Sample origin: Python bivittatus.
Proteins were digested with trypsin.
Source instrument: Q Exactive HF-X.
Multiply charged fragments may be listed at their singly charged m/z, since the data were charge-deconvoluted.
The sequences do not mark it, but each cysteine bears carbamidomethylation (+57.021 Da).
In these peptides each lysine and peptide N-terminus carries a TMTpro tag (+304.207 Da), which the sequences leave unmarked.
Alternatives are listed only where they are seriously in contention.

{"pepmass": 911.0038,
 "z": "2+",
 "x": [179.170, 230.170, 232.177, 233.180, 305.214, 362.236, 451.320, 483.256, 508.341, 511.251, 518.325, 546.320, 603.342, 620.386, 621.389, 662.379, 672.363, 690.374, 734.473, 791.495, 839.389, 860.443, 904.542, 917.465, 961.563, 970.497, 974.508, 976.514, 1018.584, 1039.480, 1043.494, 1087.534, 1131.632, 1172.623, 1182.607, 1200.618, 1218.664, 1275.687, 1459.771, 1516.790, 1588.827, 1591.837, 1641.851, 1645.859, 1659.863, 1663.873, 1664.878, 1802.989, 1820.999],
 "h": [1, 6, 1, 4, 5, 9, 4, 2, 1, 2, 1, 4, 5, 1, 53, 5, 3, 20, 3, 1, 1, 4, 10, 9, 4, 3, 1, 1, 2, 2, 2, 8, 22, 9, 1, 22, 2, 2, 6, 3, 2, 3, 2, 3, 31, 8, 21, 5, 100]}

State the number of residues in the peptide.
Peptide length = 14 residues.

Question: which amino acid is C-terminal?
K (lysine).

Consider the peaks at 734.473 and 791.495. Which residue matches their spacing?
Subtraction gives 57.022, which matches the residue mass of glycine (G) (57.021).

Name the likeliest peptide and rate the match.
#1 GPSGSP(ox)GGP(ox)GLP(ox)GK (0.90)

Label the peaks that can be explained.
451.32: y1
508.34: y2
621.39: y3
734.47: y4
791.50: y5
904.54: y6
961.56: y7
1018.58: y8
1131.63: y9
1218.66: y10
1275.69: y11
1459.77: y13
362.24: b1
546.32: b3
603.34: b4
690.37: b5
860.44: b7
917.47: b8
1087.53: b10
1200.62: b11
672.36: b5-H2O
1182.61: b11-H2O
518.33: a3
662.38: a5
1172.62: a11
1821.00: parent
511.25: int. P(ox)GGP(ox)GL
305.21: tag ion

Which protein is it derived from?
Collagen alpha-1(III) chain (COL3A1, A0A9F2QZ14), residues 599 to 612.

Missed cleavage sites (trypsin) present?
The peptide contains none.